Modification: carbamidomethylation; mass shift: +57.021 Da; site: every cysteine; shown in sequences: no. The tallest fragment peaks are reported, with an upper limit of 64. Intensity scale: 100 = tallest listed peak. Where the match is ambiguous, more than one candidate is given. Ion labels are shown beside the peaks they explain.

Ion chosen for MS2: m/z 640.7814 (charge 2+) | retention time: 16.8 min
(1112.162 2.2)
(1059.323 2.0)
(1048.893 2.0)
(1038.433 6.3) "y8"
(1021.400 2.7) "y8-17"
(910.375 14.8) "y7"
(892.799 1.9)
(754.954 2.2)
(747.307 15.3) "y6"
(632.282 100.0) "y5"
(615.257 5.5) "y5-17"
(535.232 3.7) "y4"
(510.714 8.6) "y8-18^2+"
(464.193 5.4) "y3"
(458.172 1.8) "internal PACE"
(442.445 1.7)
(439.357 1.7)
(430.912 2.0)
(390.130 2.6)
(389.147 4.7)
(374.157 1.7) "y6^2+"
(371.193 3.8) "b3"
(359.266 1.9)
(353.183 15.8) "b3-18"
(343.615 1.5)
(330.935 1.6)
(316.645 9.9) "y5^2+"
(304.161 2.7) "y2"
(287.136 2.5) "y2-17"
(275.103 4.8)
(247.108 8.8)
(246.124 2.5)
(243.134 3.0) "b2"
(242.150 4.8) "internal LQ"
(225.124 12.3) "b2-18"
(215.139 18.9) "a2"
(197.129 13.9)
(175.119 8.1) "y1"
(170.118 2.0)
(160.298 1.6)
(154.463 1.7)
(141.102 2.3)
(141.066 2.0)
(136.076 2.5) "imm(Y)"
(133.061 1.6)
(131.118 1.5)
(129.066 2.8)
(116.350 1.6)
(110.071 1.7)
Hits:
1. ELQYDPACER - confident
Chemical formula: C53H81N15O20S
Theoretical neutral mass: 1279.5503 Da
Precursor mass error: -1.6 ppm
Backbone bonds with an ion: 8 of 9
Precursor neutral mass: 1279.548 Da
Residues the ladder does not order: E1-L2

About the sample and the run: Protease: trypsin. The experiment used Q Exactive as its mass spectrometer.